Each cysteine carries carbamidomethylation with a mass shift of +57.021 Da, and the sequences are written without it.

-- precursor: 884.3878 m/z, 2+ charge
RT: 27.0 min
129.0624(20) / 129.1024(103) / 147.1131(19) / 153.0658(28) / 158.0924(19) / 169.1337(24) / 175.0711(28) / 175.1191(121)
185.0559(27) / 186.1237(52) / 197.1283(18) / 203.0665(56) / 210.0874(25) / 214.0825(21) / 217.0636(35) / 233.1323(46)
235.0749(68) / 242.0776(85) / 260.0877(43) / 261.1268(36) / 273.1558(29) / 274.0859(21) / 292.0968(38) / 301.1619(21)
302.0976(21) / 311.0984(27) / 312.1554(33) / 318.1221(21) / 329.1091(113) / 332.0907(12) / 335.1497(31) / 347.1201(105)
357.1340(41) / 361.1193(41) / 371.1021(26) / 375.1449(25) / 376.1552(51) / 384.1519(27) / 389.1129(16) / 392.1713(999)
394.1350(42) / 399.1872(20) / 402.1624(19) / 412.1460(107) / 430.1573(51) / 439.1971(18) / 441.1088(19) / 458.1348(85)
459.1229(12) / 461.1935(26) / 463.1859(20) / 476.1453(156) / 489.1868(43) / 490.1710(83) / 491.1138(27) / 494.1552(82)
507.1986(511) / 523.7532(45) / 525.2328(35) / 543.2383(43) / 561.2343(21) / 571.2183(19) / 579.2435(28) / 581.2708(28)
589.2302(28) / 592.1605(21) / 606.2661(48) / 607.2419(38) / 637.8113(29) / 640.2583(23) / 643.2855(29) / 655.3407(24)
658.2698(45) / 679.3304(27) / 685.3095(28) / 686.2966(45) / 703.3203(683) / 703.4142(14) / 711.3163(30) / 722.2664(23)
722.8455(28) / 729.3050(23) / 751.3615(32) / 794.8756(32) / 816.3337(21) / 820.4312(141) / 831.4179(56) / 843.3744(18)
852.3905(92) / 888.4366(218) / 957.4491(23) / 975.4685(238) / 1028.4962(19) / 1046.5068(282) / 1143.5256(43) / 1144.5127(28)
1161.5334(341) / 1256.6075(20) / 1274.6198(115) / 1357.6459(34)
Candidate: DSGSM[Oxidation]IDASGKPVN[Deamidated]GCR
Reliability: 99%
Error: +2.7 ppm; Matched intensity: 81%; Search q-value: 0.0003; Protein match: Uncharacterized protein (TDE_2779, Q73IZ8); Protein positions: 192-208; Taxon: Treponema denticola
Peak annotations: 392.1713: y_3, 703.3203: y_6, 507.1986: y_4, 1161.5334: y_11, 1046.5068: y_10, 975.4685: y_9, 888.4366: y_8, 476.1453: b_5-H2O, 175.1191: y_1, 1274.6198: y_12, 329.1091: b_4-H2O, 347.1201: b_4, 852.3905: parent-CH4SO++, 242.0776: b_3-H2O, 490.1710: y_4-NH3, 494.1552: b_5, 235.0749: internal SM[Oxidation], 203.0665: b_2, 831.4179: y_7, 186.1237: internal GK, 430.1573: b_5-CH4SO, 376.1552: internal M[Oxidation]ID, 606.2661: y_5, 233.1323: internal M[Oxidation]I-CO, 523.7532: y_10++, 658.2698: b_7-CH4SO, 686.2966: y_6-NH3, 1143.5256: y_11-H2O, 260.0877: b_3, 543.2383: b_6-CH4SO, 489.1868: y_4-H2O, 292.0968: internal GSM[Oxidation], 607.2419: b_6, 261.1268: internal M[Oxidation]I, 217.0636: internal SM[Oxidation]-H2O, 1357.6459: y_13-CH4SO, 312.1554: internal PVN[Deamidated], 335.1497: y_2, 637.8113: y_12++, 273.1558: internal SGK, 581.2708: y_11++, 175.0711: a_2, 589.2302: b_6-H2O, 579.2435: a_6, 185.0559: b_2-H2O, 375.1449: y_3-NH3, 169.1337: internal PV-CO, 957.4491: y_9-H2O, 722.2664: b_7, 729.3050: b_8-CH4SO, 318.1221: y_2-NH3, 274.0859: internal GSM[Oxidation]-H2O, 816.3337: b_9-CH4SO, 463.1859: internal SM[Oxidation]ID, 1256.6075: y_12-H2O, 1028.4962: y_10-H2O, 158.0924: y_1-NH3, 197.1283: internal PV

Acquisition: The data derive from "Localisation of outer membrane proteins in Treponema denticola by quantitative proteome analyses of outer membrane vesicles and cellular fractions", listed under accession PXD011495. Sample from Treponema denticola ATCC 35405. Experimental condition: strain: ATCC 35405. The proteins were cleaved with trypsin. Which instrument and fragmentation? Q Exactive and HCD.